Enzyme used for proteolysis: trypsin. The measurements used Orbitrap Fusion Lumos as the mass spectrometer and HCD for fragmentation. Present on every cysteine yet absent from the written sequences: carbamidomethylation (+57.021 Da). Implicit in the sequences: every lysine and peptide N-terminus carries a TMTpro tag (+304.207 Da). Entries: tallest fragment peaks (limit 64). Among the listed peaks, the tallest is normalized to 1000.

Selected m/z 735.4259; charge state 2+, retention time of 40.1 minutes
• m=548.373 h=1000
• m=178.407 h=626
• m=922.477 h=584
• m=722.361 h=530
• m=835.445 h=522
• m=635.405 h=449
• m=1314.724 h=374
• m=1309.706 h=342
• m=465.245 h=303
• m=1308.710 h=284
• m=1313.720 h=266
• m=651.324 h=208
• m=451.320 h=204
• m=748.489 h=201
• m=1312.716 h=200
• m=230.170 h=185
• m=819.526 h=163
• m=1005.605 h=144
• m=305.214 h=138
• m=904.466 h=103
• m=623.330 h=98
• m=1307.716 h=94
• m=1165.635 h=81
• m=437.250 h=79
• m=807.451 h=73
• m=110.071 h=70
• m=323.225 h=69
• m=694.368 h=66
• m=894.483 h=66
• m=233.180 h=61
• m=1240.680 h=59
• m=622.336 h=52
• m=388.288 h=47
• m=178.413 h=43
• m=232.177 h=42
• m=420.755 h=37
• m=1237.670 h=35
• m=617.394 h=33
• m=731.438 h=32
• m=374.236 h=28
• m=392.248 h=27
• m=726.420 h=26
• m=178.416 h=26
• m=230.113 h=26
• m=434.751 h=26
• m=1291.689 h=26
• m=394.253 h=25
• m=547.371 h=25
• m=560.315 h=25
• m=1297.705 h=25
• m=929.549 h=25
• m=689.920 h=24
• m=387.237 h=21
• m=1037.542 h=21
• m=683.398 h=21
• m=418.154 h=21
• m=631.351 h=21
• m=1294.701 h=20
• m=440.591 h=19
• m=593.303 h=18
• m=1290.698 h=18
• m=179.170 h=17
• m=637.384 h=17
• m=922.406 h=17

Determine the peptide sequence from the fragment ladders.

For the precursor at m/z 735.4259 in charge state 2+, the neutral mass is 1468.837 Da.

Starting from water plus a proton (19.018), the y series reads from the C-terminus:
y1 451.320: +432.302 = K(+304.21)
y2 548.373: +97.053 = P
y3 635.405: +87.032 = S
y4 748.489: +113.084 = L/I
y5 819.526: +71.037 = A
y6 1005.605: +186.079 = W
Whole peptide (MH+) minus the last y ion: 464.24 = C(+57.02) with the terminal +304.21

b fragments, read from the N-terminus, starting with one proton (1.007):
b1 465.245: +464.238 = C(+57.02) with the terminal +304.21
b2 651.324: +186.079 = W
b3 722.361: +71.037 = A
b4 835.445: +113.084 = L/I
b5 922.477: +87.032 = S
The gap from the last b ion to the whole peptide (MH+, less water) is 529.36, which corresponds to a gap that could be K(+304.21) + P

The peptide assignment is CWALSPK, for which the calculated mass is 1468.836 Da. The ladders do not distinguish L from I.

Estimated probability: 99%
Peak labels: 451.32 = y1, 548.37 = y2, 635.41 = y3, 748.49 = y4, 819.53 = y5, 1005.61 = y6, 465.25 = b1, 651.32 = b2, 722.36 = b3, 835.45 = b4, 922.48 = b5, 617.39 = y3-H2O, 904.47 = b5-H2O, 437.25 = a1, 623.33 = a2, 694.37 = a3, 807.45 = a4, 894.48 = a5, 726.42 = p-H2O^2, 305.21 = whole tag